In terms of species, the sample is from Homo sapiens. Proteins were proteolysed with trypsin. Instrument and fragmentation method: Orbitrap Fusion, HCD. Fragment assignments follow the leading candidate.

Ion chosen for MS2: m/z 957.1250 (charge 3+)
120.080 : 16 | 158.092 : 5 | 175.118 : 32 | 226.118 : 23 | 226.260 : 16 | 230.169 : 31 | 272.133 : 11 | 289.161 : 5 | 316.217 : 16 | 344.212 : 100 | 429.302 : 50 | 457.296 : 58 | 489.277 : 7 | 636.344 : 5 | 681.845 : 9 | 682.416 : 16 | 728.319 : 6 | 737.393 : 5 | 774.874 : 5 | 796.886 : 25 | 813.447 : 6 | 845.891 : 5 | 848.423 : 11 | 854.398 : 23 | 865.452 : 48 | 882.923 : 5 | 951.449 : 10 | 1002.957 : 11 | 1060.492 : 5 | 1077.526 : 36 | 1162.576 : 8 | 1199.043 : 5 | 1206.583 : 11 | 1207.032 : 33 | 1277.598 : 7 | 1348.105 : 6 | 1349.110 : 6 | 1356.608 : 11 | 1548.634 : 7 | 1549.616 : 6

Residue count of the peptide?
Residues: 22.

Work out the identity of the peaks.
* 175.118 = y1+
* 289.161 = y2+
* 489.277 = y4+
* 636.344 = y5+
* 737.393 = y6+
* 865.452 = y7+
* 1077.526 = y9+
* 1206.583 = y10+
* 681.845 = y11++
* 796.886 = y13++
* 854.398 = y14++
* 1207.032 = y20++
* 344.212 = b1+
* 457.296 = b2+
* 813.447 = b5+
* 1162.576 = b8+
* 1277.598 = b9+
* 1002.957 = b15++
* 158.092 = y1-NH3+
* 272.133 = y2-NH3+
* 848.423 = y7-NH3+
* 845.891 = y14-NH3++
* 316.217 = a1+
* 429.302 = a2+
* 951.449 = precursor-NH3+++
* 226.118 = internal PQ
* 120.080 = F immonium
* 230.169 = cleaved tag

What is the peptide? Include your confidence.
[+229.1629]-NIPQMSFDDTEREPDQTFSLNR
Confidence: 0.99

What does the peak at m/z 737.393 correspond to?
Identity of m/z 737.393: y6+ - the last 6 residues (TFSLNR), charge 1+.